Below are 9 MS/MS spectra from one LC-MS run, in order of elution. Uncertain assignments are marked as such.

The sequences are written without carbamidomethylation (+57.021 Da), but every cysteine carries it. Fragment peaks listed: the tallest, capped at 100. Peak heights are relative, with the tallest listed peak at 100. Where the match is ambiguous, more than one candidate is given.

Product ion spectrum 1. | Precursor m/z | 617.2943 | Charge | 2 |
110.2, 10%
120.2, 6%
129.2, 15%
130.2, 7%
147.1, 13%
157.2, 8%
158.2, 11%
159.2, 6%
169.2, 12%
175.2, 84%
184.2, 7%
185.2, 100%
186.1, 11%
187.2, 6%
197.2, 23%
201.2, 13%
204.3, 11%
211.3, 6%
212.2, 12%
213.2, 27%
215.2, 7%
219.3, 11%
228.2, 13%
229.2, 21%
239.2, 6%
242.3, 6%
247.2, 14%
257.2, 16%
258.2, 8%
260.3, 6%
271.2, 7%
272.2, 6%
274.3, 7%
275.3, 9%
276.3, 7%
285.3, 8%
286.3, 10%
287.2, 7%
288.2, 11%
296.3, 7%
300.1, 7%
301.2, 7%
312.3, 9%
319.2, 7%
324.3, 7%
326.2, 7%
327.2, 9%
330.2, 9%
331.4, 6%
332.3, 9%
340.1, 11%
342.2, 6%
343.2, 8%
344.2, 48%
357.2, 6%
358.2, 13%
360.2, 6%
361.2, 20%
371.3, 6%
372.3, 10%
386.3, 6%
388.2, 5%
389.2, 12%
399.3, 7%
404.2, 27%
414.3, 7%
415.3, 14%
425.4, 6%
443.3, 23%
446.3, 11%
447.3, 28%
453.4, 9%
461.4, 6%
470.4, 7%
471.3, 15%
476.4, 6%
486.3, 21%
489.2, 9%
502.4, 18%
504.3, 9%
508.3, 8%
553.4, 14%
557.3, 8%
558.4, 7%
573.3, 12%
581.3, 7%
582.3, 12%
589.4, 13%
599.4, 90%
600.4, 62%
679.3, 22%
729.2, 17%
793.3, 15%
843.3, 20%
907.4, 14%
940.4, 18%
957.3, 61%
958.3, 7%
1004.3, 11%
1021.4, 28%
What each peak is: y1-H2O = 157.2 | y1 = 175.2 | a2 = 185.2 | b2 = 213.2 | b3 = 327.2 | y5++ = 340.1 | y2-H2O = 343.2 | y2-NH3 = 344.2 | y2 = 361.2 | y3 = 508.3 | y5 = 679.3 | y6 = 793.3 | y7 = 907.4 | y8 = 1021.4
Sequence: VINNNGNM[+15.9949]WR [0.99]

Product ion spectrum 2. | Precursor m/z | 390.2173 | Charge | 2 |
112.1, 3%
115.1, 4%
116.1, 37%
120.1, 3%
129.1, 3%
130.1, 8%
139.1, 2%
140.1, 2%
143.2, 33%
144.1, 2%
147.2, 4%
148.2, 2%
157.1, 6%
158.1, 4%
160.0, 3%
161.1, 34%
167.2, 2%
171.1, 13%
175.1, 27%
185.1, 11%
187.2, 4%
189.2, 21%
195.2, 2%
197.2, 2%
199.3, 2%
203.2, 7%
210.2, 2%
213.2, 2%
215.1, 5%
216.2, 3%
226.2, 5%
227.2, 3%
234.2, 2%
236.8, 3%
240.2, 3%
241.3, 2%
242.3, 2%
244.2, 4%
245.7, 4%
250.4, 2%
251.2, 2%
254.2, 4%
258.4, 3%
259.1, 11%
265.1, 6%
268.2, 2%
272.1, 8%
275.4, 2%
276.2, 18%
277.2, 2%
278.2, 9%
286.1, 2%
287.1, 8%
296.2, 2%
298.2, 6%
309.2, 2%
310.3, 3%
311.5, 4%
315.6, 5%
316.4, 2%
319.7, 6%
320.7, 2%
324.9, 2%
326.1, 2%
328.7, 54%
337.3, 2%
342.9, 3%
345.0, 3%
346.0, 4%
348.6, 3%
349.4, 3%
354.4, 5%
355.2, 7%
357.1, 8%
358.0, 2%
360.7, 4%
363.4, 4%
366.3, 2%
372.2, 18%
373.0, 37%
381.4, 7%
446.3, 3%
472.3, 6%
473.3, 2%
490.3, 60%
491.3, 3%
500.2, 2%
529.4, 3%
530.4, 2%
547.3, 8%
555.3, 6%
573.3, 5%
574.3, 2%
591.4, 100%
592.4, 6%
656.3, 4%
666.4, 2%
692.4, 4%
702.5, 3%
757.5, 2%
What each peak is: y1-H2O = 157.1 | a2 = 161.1 | b2-H2O = 171.1 | y1 = 175.1 | b2 = 189.2 | y2-NH3 = 259.1 | b3-H2O = 272.1 | y2 = 276.2 | y5-H2O++ = 287.1 | y3-NH3 = 372.2 | y4-H2O = 472.3 | y4 = 490.3 | y4 iso1 = 491.3 | y5-H2O = 573.3 | y5-H2O iso1 = 574.3 | y5 = 591.4 | y5 iso1 = 592.4 | y6 = 692.4
Sequence: STTTLTR [0.99]

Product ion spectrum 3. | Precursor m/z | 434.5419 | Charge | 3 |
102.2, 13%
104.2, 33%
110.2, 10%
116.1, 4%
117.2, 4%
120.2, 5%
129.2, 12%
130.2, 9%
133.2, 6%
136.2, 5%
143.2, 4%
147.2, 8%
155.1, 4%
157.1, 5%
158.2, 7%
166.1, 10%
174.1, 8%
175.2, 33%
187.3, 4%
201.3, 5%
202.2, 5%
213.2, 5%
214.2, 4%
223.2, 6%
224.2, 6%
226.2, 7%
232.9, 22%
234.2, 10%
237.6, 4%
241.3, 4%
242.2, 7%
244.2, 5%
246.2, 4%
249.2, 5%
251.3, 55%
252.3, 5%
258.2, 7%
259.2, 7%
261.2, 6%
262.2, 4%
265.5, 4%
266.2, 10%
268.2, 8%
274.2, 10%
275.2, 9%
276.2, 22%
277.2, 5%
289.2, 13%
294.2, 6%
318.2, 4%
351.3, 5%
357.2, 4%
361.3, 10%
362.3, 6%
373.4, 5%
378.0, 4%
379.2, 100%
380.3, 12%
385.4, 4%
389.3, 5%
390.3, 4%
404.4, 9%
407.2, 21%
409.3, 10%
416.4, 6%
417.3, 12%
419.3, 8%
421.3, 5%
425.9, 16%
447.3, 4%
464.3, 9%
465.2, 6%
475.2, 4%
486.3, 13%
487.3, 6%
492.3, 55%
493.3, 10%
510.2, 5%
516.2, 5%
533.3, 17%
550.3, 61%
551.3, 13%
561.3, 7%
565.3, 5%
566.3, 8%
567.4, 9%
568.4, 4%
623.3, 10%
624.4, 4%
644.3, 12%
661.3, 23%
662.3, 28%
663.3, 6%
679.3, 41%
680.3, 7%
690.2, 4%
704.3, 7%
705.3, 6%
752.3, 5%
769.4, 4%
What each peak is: imm(M) = 104.2 | imm(H) = 110.2 | y1 = 175.2 | a2 = 223.2 | b2 = 251.3 | y2-H2O = 258.2 | y2 = 276.2 | a3 = 351.3 | b3-H2O = 361.3 | b3 = 379.2 | b3 iso1 = 380.3 | a4 = 464.3 | b4 = 492.3 | b4 iso1 = 493.3 | y4-NH3 = 533.3 | y4 = 550.3 | y4 iso1 = 551.3 | b5 = 623.3 | b5 iso1 = 624.4 | y5-NH3 = 662.3 | y5-NH3 iso1 = 663.3 | y5 = 679.3 | y5 iso1 = 680.3 | b6 = 752.3
Sequence: IHQLMENCTR [0.99]

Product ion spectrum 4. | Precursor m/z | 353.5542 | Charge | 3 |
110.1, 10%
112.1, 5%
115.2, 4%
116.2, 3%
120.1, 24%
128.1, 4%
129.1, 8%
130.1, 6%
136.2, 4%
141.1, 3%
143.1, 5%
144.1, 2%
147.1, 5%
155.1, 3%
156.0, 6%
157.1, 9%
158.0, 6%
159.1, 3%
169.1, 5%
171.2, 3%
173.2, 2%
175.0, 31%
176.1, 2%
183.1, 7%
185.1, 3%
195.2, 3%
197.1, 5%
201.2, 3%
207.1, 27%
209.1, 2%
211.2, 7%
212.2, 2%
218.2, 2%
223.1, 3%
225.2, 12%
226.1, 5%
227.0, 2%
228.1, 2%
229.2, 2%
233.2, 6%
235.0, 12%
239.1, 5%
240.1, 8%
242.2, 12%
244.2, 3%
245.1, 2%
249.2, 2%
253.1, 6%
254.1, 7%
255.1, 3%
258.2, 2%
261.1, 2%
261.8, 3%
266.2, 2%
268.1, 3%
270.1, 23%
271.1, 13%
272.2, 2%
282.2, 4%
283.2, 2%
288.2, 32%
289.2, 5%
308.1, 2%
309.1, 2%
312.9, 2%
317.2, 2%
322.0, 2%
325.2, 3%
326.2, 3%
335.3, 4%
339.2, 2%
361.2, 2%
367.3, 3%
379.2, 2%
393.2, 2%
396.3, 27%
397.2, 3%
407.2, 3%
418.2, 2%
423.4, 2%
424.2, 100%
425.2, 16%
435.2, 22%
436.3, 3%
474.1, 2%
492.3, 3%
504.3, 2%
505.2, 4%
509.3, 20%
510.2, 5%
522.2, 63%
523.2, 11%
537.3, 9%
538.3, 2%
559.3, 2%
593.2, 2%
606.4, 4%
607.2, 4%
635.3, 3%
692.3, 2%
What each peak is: imm(F) = 120.1 | y1-H2O = 157.1 | y1 = 175.0 | a2 = 242.2 | b2 = 270.1 | y2 = 288.2 | a3 = 339.2 | b3 = 367.3 | b4 = 424.2 | b4 iso1 = 425.2 | y3 = 435.2 | y3 iso1 = 436.3 | y4 = 522.2 | y4 iso1 = 523.2 | b5 = 537.3 | b5 iso1 = 538.3
Sequence: RIPGISFIR [0.99]

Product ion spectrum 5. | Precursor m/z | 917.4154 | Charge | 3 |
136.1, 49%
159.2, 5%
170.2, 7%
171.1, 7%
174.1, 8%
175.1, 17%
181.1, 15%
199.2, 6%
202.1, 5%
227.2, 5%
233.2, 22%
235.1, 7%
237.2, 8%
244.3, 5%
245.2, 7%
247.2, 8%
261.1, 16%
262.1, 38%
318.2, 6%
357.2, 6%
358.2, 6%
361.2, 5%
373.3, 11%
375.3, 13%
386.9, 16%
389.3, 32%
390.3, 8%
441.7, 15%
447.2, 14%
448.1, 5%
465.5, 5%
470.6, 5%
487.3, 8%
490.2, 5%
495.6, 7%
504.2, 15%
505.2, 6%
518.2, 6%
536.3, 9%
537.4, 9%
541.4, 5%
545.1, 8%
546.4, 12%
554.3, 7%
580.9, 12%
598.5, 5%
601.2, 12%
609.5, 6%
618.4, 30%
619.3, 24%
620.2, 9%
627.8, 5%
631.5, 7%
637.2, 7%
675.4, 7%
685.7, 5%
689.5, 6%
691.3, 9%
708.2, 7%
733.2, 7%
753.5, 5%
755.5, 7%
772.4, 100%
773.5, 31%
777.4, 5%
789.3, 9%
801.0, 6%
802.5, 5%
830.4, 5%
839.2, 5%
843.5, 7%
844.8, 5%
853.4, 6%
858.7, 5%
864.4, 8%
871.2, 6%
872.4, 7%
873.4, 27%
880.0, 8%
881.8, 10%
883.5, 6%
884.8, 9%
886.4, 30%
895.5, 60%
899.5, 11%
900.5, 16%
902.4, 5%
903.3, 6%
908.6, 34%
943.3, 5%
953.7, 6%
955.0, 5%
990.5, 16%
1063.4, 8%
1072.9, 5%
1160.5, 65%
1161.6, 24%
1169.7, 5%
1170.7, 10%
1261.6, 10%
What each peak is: imm(Y) = 136.1 | y1 = 175.1 | a2 = 233.2 | b2 = 261.1 | y4 = 546.4 | y5 = 675.4 | b15++ = 881.8 | b7 = 900.5 | y17++ = 990.5
Sequence: LFYM[+15.9949]ISENM[+15.9949]TEPGESRSAEYHAR [0.90]

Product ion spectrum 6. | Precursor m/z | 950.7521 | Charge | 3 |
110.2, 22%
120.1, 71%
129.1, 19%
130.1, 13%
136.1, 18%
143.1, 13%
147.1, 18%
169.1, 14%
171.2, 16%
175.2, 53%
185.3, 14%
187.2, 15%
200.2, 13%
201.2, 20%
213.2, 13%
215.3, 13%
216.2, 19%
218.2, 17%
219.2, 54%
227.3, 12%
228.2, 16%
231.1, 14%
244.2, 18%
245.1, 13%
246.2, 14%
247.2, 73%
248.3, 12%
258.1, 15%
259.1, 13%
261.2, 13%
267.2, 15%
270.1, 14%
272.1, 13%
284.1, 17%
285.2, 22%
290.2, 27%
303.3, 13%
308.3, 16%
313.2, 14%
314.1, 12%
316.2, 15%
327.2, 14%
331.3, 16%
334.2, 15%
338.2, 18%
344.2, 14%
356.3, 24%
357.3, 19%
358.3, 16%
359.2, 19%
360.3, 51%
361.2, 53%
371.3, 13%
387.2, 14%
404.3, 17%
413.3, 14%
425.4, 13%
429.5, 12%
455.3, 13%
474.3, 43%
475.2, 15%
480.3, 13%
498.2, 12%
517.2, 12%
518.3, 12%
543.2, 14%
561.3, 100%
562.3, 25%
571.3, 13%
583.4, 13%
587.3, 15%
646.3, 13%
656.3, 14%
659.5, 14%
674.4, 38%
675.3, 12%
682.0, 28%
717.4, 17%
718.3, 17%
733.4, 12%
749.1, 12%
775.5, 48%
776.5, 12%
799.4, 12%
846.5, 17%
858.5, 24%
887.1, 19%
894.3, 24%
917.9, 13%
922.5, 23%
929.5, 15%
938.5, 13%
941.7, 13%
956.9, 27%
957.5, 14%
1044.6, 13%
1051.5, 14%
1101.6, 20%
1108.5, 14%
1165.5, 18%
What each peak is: imm(F) = 120.1 | y1 = 175.2 | a2 = 219.2 | b2 = 247.2 | y2-H2O = 272.1 | y2 = 290.2 | y3-NH3 = 344.2 | b3 = 360.3 | y3 = 361.2 | y4 = 474.3 | y4 iso1 = 475.2 | y5 = 561.3 | y5 iso1 = 562.3 | y6 = 674.4 | y6 iso1 = 675.3 | y7 = 775.5 | y7 iso1 = 776.5 | y8 = 922.5 | y9 = 1051.5 | y10 = 1108.5 | y11 = 1165.5
Sequence: FVLMNTEEQDCGFNGGEM[+15.9949]TLSLADR [0.99]

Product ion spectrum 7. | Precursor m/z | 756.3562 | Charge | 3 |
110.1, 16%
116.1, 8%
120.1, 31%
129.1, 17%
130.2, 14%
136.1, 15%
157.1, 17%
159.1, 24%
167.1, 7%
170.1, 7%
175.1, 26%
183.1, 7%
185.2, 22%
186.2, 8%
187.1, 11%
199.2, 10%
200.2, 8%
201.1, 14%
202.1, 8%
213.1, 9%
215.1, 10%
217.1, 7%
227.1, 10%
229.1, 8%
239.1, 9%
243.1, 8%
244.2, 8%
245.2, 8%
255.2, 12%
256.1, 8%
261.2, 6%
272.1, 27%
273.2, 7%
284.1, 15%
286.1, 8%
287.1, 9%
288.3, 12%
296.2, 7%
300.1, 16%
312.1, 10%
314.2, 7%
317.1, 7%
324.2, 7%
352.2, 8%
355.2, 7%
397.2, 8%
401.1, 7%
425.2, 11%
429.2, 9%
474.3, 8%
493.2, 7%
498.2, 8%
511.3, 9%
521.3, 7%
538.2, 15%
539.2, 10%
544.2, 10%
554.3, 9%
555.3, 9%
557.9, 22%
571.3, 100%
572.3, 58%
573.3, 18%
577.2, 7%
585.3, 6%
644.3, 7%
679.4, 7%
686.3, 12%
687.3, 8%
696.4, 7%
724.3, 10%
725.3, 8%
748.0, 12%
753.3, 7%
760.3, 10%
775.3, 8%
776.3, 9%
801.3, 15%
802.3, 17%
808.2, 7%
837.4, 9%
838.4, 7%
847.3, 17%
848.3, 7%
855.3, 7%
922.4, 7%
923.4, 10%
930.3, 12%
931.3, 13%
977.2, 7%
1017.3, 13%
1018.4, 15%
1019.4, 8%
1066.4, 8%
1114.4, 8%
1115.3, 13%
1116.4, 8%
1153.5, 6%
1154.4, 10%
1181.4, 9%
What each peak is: imm(H) = 110.1 | y1-H2O = 157.1 | y1 = 175.1 | a2 = 272.1 | y4++ = 286.1 | y2 = 288.3 | b2 = 300.1 | b3 = 401.1 | y3 = 474.3 | b4 = 538.2 | y4-NH3 = 554.3 | y9++ = 557.9 | y4 = 571.3 | b9++ = 577.2 | y5 = 686.3 | b5 = 724.3 | y6 = 801.3 | b6 = 837.4 | y7 = 930.3 | y8 = 1017.3 | y9 = 1114.4 | b9 = 1153.5
Sequence: WLTHWLSNDPSEDDPWLR [0.99]

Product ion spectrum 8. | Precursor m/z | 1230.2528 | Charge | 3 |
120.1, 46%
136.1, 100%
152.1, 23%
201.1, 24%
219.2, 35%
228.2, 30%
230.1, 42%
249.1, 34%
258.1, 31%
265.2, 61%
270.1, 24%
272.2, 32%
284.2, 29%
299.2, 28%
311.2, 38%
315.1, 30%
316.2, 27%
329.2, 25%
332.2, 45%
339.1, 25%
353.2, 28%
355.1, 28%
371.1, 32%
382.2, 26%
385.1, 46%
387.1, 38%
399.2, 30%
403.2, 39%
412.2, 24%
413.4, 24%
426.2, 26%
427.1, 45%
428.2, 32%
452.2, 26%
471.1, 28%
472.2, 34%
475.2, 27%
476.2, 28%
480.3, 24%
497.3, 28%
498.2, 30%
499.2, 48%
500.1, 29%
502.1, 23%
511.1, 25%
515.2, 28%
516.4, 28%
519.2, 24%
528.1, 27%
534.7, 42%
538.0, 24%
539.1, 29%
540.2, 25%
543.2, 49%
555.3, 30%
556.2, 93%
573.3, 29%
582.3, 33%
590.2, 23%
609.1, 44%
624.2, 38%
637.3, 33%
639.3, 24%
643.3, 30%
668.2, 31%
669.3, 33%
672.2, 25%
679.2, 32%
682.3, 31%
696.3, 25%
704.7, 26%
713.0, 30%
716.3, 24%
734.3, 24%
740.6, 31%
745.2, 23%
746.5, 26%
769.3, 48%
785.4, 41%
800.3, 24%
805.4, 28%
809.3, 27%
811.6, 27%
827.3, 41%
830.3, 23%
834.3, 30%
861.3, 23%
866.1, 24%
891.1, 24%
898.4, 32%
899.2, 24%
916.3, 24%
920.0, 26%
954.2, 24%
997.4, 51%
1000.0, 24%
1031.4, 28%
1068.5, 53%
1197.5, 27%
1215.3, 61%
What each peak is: imm(F) = 120.1 | imm(Y) = 136.1 | y2 = 265.2 | a5 = 399.2 | b5 = 427.1 | a6 = 528.1 | b6-NH3 = 539.1 | b6 = 556.2 | b7 = 669.3 | b9-H2O = 809.3 | b9 = 827.3 | b18++ = 866.1 | b10 = 898.4 | b11 = 997.4 | b12 = 1068.5
Sequence: LGGAQEIASAVAFLASDEASYITGETLHVNGGMYM[+15.9949]V [0.60]; else LGGAQEIASAVAFLASDEASYITGETLHVNGGM[+15.9949]YMV [0.25]
These differ only in where the modification sits.

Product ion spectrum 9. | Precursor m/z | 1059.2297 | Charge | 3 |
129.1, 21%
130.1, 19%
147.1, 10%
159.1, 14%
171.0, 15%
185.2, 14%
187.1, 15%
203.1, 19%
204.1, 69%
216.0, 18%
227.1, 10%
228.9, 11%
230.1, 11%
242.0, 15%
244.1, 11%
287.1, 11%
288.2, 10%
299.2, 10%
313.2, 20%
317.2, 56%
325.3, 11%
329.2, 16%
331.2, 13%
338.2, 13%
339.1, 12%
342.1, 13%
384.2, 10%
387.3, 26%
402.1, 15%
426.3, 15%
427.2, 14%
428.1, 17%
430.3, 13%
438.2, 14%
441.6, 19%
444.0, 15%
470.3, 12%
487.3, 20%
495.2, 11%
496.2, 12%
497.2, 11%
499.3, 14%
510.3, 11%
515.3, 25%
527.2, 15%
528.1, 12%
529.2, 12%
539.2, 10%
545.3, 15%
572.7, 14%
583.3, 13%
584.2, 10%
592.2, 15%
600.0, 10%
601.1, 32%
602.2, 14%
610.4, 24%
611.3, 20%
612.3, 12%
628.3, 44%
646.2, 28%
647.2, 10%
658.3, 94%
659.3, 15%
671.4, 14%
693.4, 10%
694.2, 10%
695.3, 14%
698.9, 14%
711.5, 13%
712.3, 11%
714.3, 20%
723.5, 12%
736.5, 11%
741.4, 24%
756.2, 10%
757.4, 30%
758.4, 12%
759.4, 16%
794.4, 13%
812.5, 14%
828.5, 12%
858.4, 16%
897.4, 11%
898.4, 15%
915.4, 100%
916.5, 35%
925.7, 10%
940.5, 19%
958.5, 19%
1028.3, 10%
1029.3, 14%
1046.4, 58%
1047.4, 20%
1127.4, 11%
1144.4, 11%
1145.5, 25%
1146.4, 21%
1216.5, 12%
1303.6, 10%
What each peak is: y1 = 147.1 | b2 = 203.1 | y2 = 204.1 | y3-H2O = 299.2 | y3 = 317.2 | y4 = 430.3 | y5-NH3 = 470.3 | y5 = 487.3 | y6-H2O = 583.3 | y6 = 601.1 | y6 iso1 = 602.2 | b6-H2O = 628.3 | b6 = 646.2 | b6 iso1 = 647.2 | y7 = 658.3 | y7 iso1 = 659.3 | b7-H2O = 741.4 | y8 = 757.4 | y8 iso1 = 758.4 | b7 = 759.4 | y9 = 858.4 | y10-H2O = 897.4 | y10-NH3 = 898.4 | y10 = 915.4 | y10 iso1 = 916.5 | b9 = 958.5 | y11 = 1046.4 | y11 iso1 = 1047.4 | y12 = 1145.5 | y12 iso1 = 1146.4 | y13 = 1216.5 | y14 = 1303.6
Sequence: TTTTQLLAQWSQLLGETSAVMGTVGNGLLGK [0.99]

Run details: The sample was prepared from Salmonella phage SPN3US. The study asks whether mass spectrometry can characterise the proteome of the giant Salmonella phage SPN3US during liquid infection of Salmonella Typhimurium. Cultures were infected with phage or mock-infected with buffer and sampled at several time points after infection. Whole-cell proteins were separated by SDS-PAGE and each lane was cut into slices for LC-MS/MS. Digestion of the proteins employed trypsin. Acquisition instrument: Orbitrap Fusion Lumos. Fragment masses are of low resolution, good to about 0.5 m/z.